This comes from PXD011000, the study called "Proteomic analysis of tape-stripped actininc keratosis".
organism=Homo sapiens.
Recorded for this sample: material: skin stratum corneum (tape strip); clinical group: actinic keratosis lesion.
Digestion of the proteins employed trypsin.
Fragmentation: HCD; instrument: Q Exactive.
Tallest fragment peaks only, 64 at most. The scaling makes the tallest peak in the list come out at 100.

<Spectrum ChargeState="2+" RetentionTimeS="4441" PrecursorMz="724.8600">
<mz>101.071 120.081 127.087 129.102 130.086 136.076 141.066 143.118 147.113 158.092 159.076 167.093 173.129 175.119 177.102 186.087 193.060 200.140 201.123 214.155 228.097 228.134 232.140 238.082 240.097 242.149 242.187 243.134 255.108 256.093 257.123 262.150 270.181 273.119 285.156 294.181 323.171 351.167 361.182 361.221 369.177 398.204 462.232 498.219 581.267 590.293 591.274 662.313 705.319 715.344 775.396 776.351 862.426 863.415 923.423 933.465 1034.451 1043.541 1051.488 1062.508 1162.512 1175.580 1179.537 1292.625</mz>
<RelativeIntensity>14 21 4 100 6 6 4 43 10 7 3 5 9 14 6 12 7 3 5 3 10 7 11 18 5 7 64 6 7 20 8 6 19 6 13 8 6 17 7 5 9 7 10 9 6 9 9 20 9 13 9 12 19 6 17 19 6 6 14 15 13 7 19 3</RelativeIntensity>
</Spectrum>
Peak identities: 175.119 = y1 +R, 262.150 = y2 +S, 361.221 = y3 +V, 590.293 = y5 +ND, 705.319 = y6 +D, 776.351 = y7 +A, 923.423 = y8 +F, 1051.488 = y9 +Q, 1179.537 = y10 +Q, 1292.625 = y11 +L, 270.181 = b2 +(cam)-VL, 158.092 = y1-NH3, 1034.451 = y9-NH3, 1162.512 = y10-NH3, 581.267 = y10-H2O 2+, 129.102 = a1, 242.187 = a2, 214.155 = int. LQ-CO, 242.149 = int. LQ, 257.123 = int. QQ, 101.071 = imm(Q), 120.081 = imm(F)
Best hit: (cam)-VLQQFADNDVSR - medium, 80%; another sequence or form - very low, 20%
Observed mass: 1447.705 Da